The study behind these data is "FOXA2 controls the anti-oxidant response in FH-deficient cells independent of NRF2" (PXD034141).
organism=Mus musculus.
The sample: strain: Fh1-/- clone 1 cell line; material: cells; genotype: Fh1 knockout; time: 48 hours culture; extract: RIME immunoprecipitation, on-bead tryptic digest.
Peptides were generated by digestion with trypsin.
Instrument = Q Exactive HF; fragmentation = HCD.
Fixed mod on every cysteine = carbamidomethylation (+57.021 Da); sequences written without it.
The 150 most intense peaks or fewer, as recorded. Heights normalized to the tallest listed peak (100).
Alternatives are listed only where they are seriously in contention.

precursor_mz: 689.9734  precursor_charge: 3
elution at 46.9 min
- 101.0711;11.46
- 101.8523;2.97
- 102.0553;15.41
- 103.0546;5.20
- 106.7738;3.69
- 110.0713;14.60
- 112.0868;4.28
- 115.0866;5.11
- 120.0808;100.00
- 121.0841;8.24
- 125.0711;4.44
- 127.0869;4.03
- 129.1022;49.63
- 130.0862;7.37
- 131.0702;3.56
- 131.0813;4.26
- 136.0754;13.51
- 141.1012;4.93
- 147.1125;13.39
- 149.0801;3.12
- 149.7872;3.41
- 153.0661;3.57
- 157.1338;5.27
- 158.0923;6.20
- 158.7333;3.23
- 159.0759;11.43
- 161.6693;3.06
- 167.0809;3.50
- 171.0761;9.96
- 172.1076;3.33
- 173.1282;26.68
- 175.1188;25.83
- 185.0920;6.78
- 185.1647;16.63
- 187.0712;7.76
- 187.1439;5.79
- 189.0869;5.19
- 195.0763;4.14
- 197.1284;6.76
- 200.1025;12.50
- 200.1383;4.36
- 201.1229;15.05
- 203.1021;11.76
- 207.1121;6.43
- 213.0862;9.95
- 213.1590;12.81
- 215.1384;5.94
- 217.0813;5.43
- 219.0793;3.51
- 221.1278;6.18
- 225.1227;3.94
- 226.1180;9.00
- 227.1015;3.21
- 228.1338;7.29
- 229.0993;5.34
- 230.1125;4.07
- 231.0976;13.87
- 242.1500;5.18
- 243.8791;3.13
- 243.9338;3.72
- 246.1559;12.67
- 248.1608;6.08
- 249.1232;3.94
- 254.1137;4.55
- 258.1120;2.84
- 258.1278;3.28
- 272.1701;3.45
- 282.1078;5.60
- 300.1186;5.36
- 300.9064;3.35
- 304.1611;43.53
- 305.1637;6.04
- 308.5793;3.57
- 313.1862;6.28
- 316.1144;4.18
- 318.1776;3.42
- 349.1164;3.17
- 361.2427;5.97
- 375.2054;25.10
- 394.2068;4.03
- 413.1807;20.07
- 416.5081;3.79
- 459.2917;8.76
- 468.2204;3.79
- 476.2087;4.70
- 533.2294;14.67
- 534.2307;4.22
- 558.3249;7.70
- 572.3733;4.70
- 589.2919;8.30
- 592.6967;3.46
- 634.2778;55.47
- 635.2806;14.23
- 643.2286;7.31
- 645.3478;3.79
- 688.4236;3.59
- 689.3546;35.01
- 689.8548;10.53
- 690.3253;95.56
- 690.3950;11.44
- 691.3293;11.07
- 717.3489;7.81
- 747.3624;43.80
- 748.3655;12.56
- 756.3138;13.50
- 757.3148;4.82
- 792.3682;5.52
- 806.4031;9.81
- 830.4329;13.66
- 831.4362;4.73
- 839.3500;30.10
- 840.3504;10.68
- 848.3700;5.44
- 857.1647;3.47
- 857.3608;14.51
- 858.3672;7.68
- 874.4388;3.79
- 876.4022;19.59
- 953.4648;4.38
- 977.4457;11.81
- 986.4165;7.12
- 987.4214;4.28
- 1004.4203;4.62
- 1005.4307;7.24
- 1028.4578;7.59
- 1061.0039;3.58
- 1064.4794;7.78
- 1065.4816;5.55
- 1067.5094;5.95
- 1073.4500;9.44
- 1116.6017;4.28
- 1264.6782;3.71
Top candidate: SESHSDLTFSTELTNDER
How sure: almost certain, 99%
Close rivals: nothing close
Modified residues: none | Chemical formula: C84H130N24O37 | Calculated monoisotopic mass: 2066.9029 Da | Mass error: -2.2 ppm | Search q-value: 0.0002 | Organism: Mus musculus | Stretches of unproven order: S1-E2, S3-D6, N15-D16
Matched peaks:
| m/z | ion |
|---|---|
| 102.0553 | imm(E) |
| 110.0713 | imm(H) |
| 112.0868 | imm(R-NH3) |
| 120.0808 | imm(F) |
| 121.0841 | imm(F) 13C |
| 158.0923 | y1-NH3 |
| 175.1188 | y1 |
| 187.1439 | internal LT-CO |
| 189.0869 | a2 |
| 197.1284 | internal LT-H2O |
| 203.1021 | internal TE-CO |
| 213.0862 | internal TE-H2O |
| 215.1384 | internal LT |
| 217.0813 | b2 |
| 221.1278 | internal TF-CO |
| 231.0976 | internal TE |
| 249.1232 | internal TF |
| 258.1120 | y4-H2O^2 |
| 304.1611 | y2 |
| 305.1637 | y2 13C |
| 533.2294 | y4 |
| 534.2307 | y4 13C |
| 634.2778 | y5 |
| 635.2806 | y5 13C |
| 643.2286 | b6 |
| 747.3624 | y6 |
| 748.3655 | y6 13C |
| 756.3138 | b7 |
| 757.3148 | b7 13C |
| 839.3500 | b8-H2O |
| 840.3504 | b8-H2O 13C |
| 857.3608 | b8 |
| 858.3672 | b8 13C |
| 876.4022 | y7 |
| 977.4457 | y8 |
| 986.4165 | b9-H2O |
| 987.4214 | b9-H2O 13C |
| 1004.4203 | b9 |
| 1064.4794 | y9 |
| 1065.4816 | y9 13C |
| 1073.4500 | b10-H2O |